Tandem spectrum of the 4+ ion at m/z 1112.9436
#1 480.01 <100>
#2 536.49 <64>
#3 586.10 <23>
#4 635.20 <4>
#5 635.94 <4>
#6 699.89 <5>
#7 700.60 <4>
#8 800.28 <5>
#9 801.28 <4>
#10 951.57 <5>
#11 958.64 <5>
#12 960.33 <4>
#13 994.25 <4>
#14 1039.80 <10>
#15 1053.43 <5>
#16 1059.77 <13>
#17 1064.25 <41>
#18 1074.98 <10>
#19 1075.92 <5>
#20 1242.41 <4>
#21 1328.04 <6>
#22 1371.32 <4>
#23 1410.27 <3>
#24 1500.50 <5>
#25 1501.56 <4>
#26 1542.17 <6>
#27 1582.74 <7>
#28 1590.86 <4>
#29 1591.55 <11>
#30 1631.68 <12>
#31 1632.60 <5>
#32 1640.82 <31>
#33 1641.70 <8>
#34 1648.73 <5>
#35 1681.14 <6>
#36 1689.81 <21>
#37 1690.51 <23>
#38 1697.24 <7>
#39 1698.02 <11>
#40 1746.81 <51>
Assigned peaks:
480.01: y4^2
536.49: y5^2
586.10: y6^2
699.89: y8^2
958.64: y4
960.33: y12^2
994.25: y21-98^3
1074.98: y14^2
1242.41: b8
1371.32: b9
1500.50: b10
1501.56: b10+i
1631.68: b11
1632.60: b11+i
1640.82: b25-98^2
1689.81: b25^2
1697.24: b26-98^2
Candidate sequences:
1) (tmt)-EVEEDS(ph)EDEEMS(ph)EDEEDDS(ph)S(ph)GEEVVIPQK(tmt)K(tmt) (fair)
Observed mass: 4447.745 Da

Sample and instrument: Source organism: Homo sapiens. The sample: strain: HEK293T; material: cells; extract: phosphopeptide enrichment (Fe-NTA); fraction: 2. Proteolysis was carried out with trypsin. Instrument used: Orbitrap Fusion Lumos. Fragmentation used: CID. Fragments were measured at unit resolution, so match them within 0.5 m/z.